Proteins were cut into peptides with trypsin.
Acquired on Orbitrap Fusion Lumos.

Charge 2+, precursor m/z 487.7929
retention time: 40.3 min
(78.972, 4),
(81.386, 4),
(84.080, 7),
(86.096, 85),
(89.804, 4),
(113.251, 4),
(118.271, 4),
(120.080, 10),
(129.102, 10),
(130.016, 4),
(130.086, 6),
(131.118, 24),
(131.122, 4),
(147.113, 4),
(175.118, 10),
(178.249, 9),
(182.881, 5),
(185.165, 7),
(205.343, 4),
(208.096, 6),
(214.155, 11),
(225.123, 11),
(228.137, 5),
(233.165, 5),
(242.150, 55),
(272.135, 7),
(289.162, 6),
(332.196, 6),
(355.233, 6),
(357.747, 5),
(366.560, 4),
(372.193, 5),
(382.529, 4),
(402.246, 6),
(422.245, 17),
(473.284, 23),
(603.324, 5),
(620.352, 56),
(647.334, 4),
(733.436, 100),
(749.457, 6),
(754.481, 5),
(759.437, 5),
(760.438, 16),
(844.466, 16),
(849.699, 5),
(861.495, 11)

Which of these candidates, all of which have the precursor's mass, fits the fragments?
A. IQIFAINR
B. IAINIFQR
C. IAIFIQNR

A.

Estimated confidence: 99%
Explained peaks: 175.118: y1+ | 289.162: y2+ | 402.246: y3+ | 473.284: y4+ | 620.352: y5+ | 733.436: y6+ | 861.495: y7+ | 242.150: b2+ | 355.233: b3+ | 272.135: y2-NH3+ | 603.324: y5-NH3+ | 844.466: y7-NH3+ | 225.123: b2-NH3+ | 214.155: a2+ | 332.196: int. IFA | 86.096: immonium L/I | 120.080: immonium F